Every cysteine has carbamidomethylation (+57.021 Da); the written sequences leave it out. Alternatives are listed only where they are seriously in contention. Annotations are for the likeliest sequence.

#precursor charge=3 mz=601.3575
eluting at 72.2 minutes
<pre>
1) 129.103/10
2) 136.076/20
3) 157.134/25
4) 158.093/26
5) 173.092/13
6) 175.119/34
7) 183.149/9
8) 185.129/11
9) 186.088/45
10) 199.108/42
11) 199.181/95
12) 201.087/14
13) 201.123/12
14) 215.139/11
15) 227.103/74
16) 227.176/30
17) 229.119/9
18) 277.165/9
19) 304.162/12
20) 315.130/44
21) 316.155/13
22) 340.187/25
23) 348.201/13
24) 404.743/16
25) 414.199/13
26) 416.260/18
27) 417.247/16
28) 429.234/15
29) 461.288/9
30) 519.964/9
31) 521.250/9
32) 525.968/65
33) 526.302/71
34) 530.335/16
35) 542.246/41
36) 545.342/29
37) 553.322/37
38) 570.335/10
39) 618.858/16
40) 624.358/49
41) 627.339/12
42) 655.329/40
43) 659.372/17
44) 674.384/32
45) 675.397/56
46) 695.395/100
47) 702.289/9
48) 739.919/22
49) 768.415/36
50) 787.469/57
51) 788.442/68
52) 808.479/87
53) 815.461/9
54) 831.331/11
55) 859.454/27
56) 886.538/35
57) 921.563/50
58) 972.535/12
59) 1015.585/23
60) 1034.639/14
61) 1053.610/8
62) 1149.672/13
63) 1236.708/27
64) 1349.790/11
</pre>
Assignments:
175.119  y1+
416.260  y3+
553.322  y4+
277.165  y4++
624.358  y5+
695.395  y6+
348.201  y6++
808.479  y7+
404.743  y7++
921.563  y8+
461.288  y8++
1034.639  y9+
1149.672  y10+
1236.708  y11+
618.858  y11++
1349.790  y12+
675.397  y12++
739.919  y13++
788.442  y14++
525.968  y14+++
227.176  b2+
768.415  b7+
158.093  y1-NH3+
199.181  a2+
157.134  int. IA-CO
185.129  int. IA
199.108  int. PE-CO
201.123  int. LS
227.103  int. PE
229.119  int. DI
316.155  int. LSD
340.187  int. LPE
429.234  int. LSDI
542.246  int. PELSD
655.329  int. PELSDI
526.302  y14+++ M+1
Peptide candidates:
* LLPELSDIIIAAHQLR: firm, 99%
Precursor error: +2.5 ppm
Intensity explained: 71%
Cleavages seen: 13 of 15
Protein's organism: Photorhabdus laumondii
Measured neutral mass: 1801.051 Da
Probably co-isolated: DACQAGVELAEELLER/3 at m/z 601.63, with y2+ 304.162, y3+ 417.247, y4+ 530.335, y5+ 659.372, b7+ 702.289, b8+ 831.331, y7+ 859.454, y8+ 972.535

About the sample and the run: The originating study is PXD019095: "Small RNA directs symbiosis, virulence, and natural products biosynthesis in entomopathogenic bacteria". Taxon: Photorhabdus laumondii. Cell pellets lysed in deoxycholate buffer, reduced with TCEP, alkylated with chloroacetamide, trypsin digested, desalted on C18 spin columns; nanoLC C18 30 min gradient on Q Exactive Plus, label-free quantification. The peptides come from proteins digested with trypsin.